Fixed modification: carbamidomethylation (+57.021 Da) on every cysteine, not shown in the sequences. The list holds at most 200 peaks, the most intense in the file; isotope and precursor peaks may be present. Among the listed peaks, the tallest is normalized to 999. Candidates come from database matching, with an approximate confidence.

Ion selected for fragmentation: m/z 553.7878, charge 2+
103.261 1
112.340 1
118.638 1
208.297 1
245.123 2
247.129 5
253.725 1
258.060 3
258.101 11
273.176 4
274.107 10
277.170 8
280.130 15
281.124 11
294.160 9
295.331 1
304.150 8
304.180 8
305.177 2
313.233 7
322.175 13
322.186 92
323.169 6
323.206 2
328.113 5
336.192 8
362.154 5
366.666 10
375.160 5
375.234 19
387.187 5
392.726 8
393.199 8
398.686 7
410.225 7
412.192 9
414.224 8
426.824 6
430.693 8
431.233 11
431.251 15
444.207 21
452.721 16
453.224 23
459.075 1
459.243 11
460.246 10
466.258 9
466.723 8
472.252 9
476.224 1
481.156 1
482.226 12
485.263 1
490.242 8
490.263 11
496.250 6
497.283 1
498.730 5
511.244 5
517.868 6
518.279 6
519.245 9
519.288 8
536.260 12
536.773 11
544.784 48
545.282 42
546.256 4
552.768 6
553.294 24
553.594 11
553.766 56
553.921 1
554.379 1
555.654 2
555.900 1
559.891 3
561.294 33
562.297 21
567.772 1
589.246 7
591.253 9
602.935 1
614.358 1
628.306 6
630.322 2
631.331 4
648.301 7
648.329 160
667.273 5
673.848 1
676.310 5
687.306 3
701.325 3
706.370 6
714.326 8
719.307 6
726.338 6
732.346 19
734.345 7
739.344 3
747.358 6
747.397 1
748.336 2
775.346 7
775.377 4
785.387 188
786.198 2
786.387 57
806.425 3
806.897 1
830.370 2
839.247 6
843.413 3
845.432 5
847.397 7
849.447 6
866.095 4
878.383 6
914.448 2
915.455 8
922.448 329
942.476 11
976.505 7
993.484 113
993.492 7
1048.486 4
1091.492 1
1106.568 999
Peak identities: [(245.123, "y2-NH3"), (304.180, "b3-H2O"), (322.186, "b3"), (362.154, "internal HHS"), (375.234, "y3"), (387.187, "internal SADL"), (393.199, "y7(2+)"), (431.251, "a4"), (452.721, "y8-H2O(2+)"), (459.243, "b4"), (472.252, "y4-H2O"), (490.263, "y4"), (544.784, "parent-H2O(2+)"), (545.282, "parent-H2O(2+) 13C"), (561.294, "y5"), (562.297, "y5 13C"), (630.322, "y6-H2O"), (648.329, "y6"), (714.326, "b7-H2O"), (732.346, "b7"), (785.387, "y7"), (786.387, "y7 13C"), (845.432, "b8"), (914.448, "b9-H2O"), (922.448, "y8"), (993.484, "y9"), (1106.568, "parent")]
Peptide call: LAHHSADLSR - secure
Elemental formula: C46H75N17O15 | Monoisotopic mass: 1105.5629 Da | Mass error: -1.6 ppm | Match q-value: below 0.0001 | Residues whose order the peaks leave open: S9-R10

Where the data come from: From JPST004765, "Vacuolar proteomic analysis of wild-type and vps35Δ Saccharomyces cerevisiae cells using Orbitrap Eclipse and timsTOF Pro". Species of origin: Saccharomyces cerevisiae. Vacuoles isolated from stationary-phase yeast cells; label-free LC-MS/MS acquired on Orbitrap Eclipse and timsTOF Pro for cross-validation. Sample conditions: strain: BY4741; material: isolated vacuoles; genotype: wild type; time: stationary phase. Cleaved with trypsin.